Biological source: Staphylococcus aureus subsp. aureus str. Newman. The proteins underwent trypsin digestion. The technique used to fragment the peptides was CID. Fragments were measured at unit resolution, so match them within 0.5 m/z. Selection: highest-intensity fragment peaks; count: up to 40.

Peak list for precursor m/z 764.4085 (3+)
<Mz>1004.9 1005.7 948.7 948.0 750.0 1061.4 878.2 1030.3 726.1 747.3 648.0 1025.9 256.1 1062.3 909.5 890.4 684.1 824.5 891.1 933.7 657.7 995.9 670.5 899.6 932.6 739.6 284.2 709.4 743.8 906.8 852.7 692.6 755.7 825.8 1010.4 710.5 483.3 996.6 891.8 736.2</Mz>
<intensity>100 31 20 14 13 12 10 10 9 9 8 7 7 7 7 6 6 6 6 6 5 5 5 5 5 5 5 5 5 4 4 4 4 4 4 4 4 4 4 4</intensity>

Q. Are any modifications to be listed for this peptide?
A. Yes, the peptide bears carbamidomethylation on the N-terminus.

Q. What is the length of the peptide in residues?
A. The peptide has 20 residues.

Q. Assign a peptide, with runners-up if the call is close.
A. [Carbamidomethyl]-ILLDESIHGVFTGLDAQHLR [probable, 85%] / none of these [outside chance, 15%]

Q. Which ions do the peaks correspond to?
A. y(7) 852.7 | y(8) 909.5 | y(9) 1010.4 | y(12)++ 657.7 | y(13)++ 726.1 | y(16)++ 890.4 | y(17)++ 948.0 | y(18)++ 1004.9 | y(19)++ 1061.4 | b(2) 284.2 | a(2) 256.1

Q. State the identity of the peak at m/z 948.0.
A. The annotation at m/z 948.0 is y(17)++, which stands for the last 17 residues (DESIHGVFTGLDAQHLR), charge 2+.

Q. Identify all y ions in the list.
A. y7, y8, y9, y12, y13, y16, y17, y18 and y19.

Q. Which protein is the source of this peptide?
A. ribonucleoside-diphosphate reductase (nrdF, A0A0H3K6R4), residues 191 to 210.

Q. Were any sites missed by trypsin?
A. No missed cleavages.